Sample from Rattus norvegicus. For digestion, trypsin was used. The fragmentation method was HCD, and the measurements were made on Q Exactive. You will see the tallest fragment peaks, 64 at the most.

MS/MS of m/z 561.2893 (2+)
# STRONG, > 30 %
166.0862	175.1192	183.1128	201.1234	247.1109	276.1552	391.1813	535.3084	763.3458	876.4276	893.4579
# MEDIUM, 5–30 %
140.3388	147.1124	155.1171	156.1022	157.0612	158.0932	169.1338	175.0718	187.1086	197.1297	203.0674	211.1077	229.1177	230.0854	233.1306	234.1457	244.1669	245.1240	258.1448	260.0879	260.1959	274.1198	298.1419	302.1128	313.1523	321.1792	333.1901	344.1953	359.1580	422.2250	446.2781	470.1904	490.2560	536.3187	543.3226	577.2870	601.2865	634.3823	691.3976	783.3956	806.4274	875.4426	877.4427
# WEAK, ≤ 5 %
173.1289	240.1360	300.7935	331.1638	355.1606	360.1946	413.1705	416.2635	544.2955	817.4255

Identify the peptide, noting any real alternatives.
1. EVSDGVLTSSK	0.99

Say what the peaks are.
201.1234 (a2); 893.4579 (y9); 876.4276 (y9-NH3); 535.3084 (y5); 422.2250 (y4); 147.1124 (y1); 691.3976 (y7); 321.1792 (y3); 806.4274 (y8); 260.0879 (int(SDG)); 229.1177 (b2); 211.1077 (b2-H2O); 470.1904 (b5-H2O); 234.1457 (y2); 298.1419 (b3-H2O); 634.3823 (y6); 875.4426 (y9-H2O); 359.1580 (int(VSDG)); 783.3956 (b8-H2O); 413.1705 (b4-H2O)
Likely co-fragmented peptide: VM[Oxidation]IGESVDEK (2+), giving 247.1109 (b2); 276.1552 (y2); 360.1946 (b3); 391.1813 (y3); 577.2870 (y5); 763.3458 (y7)